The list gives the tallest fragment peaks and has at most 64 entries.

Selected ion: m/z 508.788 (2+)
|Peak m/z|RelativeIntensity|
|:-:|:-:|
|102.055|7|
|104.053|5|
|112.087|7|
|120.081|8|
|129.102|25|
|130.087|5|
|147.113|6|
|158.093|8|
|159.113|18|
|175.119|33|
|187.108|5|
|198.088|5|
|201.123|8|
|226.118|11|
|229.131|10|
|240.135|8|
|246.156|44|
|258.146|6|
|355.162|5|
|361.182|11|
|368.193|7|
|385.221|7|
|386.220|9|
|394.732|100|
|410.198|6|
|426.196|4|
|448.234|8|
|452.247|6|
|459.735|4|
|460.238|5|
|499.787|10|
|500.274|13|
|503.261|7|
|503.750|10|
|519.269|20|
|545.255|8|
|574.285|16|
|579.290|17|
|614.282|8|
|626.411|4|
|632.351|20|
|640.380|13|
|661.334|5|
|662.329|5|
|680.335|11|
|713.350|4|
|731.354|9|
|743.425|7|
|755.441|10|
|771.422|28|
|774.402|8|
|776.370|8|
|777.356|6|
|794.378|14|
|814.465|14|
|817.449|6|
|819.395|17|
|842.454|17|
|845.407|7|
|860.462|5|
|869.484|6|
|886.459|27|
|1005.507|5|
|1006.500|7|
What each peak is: y1+ +R at 175.119; y2+ +A at 246.156; y4+ +AM at 448.234; y5+ +A at 519.269; y6+ +L at 632.351; y7++ +R at 394.732; y8++ +D at 452.247; b3+ +IDR at 385.221; b6+ +LAA at 640.380; b7+ +M at 771.422; b7++ at 386.220; b8+ +A at 842.454; y1-NH3+ at 158.093; y2-NH3+ at 229.131; y8-NH3+ at 886.459; b3-NH3+ at 368.193; a2+ at 201.123; a7+ at 743.425; a8+ at 814.465; precursor-H2O++ at 499.787; precursor-NH3++ at 500.274; M immonium at 104.053; R-NH3 immonium at 112.087
Putative peptide: IDRLAAMAR
Probability: 0.99
Runners-up: none
PTMs: none
Share of listed intensity explained: 55%
Cleavages seen: 8 of 8
From protein: F0F1-type ATP synthase delta subunit-like protein (Amuc_0509, B2UNX7)
Protein's organism: Akkermansia muciniphila
Residues whose order the peaks leave open: none
Further peaks fit a co-eluting peptide: KEGTESVNTAFDAR, 3+, precursor 508.91. Ions: b2+ at 258.146; y3+ at 361.182; b5+ at 545.255; y5+ at 579.290; y6+ at 680.335; b7+ at 731.354; y7+ at 794.378; b8+ at 845.407

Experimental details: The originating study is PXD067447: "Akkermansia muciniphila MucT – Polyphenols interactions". Taxonomy: Akkermansia muciniphila ATCC BAA-835. Conditions of this sample: strain: MucT (ATCC BAA-835); material: cells; medium: basal medium; treatment: vehicle control; time: 12 h. The protease here was trypsin. The fragmentation method was HCD, and the measurements were made on Orbitrap Exploris 480.